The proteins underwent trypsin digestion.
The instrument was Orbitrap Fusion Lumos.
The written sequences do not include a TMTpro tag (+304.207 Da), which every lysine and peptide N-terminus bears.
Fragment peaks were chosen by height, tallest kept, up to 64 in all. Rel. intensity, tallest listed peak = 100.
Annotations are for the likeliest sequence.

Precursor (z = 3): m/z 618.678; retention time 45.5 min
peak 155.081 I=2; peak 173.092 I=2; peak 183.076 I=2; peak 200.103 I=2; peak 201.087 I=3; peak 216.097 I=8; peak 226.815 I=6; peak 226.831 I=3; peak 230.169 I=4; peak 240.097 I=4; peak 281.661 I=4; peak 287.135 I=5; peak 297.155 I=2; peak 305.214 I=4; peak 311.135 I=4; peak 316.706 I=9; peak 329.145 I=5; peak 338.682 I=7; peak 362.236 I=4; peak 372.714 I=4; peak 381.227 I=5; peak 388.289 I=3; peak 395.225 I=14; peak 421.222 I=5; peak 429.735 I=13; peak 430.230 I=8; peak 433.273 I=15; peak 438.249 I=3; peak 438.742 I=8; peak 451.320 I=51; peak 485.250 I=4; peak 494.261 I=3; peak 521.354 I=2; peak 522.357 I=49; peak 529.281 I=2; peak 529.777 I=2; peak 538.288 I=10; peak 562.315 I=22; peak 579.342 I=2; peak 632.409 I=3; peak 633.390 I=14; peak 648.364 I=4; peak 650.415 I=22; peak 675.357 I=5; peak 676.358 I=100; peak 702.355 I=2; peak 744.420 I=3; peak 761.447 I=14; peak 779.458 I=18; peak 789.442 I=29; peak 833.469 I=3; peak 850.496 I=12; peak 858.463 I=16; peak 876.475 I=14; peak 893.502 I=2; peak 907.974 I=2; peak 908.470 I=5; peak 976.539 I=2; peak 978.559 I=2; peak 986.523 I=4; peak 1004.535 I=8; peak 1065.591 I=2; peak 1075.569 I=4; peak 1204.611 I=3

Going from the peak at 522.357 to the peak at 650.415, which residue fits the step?
Here the gap is 128.058, a match for glutamine (Q) with its residue mass of 128.059.

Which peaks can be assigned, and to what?
y1 +K = 451.320, y2 +A = 522.357, y3 +Q = 650.415, y4 +E = 779.458, y5 +A = 850.496, y6 +Q = 978.559, y7 +S = 1065.591, b1 +G = 362.236, b2 +A = 433.273, b3 +E = 562.315, b4 +N = 676.358, b5 +I = 789.442, b6 +S = 876.475, b7 +Q = 1004.535, b8 +A = 1075.569, b9 +E = 1204.611, y3-H2O = 632.409, y3-NH3 = 633.390, y4-H2O = 761.447, y4-H2O²⁺ = 381.227, y5-NH3 = 833.469, b6-H2O = 858.463, b7-H2O = 986.523, a4 = 648.364, a7 = 976.539, internal-AE-CO = 173.092, internal-AE-H2O = 183.076, internal-QA = 200.103, internal-AE = 201.087, internal-SQ = 216.097, internal-SQA = 287.135, internal-QAE-H2O = 311.135, internal-QAE = 329.145, intact tag = 305.214

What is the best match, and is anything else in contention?
* GAENISQAEQAK (almost certain)